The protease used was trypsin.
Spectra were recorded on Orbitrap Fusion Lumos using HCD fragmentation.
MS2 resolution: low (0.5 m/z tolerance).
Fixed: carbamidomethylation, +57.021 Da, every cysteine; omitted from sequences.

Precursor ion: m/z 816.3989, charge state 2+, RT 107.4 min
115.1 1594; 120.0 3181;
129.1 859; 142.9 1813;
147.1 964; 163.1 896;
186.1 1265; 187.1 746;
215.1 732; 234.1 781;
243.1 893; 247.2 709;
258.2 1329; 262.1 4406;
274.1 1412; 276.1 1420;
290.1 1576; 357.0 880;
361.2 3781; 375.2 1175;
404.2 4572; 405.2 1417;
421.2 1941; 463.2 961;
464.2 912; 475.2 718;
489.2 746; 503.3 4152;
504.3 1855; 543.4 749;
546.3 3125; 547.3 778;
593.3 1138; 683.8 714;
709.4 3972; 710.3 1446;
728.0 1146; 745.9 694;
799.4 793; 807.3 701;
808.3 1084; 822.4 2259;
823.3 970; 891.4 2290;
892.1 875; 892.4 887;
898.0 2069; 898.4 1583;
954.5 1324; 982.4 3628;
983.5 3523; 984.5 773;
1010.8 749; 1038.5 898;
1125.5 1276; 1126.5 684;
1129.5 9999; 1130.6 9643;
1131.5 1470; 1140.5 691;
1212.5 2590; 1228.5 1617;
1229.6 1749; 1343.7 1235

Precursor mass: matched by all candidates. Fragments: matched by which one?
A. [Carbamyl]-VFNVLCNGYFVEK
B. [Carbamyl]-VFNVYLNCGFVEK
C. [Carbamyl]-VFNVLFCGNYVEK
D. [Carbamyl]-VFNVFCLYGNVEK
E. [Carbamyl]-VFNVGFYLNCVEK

[Carbamyl]-VFNVFCLYGNVEK, choice D. b and y ions with a match: 9 for A, 9 for B, 10 for C, 14 for D and 11 for E.

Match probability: 90%
Fragment matches: 1129.5: y9, 404.2: b3, 262.1: a2, 503.3: b4, 709.4: y6, 982.4: y8, 120.0: F immonium, 546.3: y5, 822.4: y7, 504.3: b4 M+1, 142.9: b1, 1229.6: a10, 1228.5: y10, 115.1: a1, 290.1: b2, 710.3: y6 M+1, 276.1: y2, 405.2: b3 M+1, 258.2: y2-H2O, 1125.5: b9-H2O, 375.2: y3, 808.3: prec-NH3²⁺, 823.3: y7 M+1, 147.1: y1, 129.1: y1-H2O, 547.3: y5 M+1, 489.2: y4, 475.2: a4, 807.3: prec-H2O²⁺